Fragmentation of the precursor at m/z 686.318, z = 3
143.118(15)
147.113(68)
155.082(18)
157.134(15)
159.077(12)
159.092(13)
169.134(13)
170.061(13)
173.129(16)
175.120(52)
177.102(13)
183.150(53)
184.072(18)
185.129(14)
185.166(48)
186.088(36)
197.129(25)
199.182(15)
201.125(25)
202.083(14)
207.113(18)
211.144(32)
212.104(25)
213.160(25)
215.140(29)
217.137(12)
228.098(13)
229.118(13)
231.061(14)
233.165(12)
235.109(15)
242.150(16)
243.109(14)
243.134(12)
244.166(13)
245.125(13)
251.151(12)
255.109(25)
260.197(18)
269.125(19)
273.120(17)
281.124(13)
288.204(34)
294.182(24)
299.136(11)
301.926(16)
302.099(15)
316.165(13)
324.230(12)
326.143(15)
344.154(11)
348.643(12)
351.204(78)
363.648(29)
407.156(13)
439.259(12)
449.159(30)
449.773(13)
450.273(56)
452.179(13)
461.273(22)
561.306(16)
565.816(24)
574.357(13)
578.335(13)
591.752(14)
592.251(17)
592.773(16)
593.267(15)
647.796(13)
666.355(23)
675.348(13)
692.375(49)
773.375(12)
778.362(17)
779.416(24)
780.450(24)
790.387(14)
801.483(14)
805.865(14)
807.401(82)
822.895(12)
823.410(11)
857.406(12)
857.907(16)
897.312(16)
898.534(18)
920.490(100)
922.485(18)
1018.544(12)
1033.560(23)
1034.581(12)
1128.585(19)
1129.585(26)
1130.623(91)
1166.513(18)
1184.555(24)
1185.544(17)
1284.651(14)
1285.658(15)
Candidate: unassigned

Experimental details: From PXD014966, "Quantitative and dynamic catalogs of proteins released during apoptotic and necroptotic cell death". This sample is of Homo sapiens origin. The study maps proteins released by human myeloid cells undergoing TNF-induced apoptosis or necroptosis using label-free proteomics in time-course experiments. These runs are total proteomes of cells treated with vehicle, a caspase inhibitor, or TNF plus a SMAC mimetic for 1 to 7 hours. Sample details: time: 3 h; method: label-free. Proteolysis was carried out with trypsin. The method of fragmentation was HCD.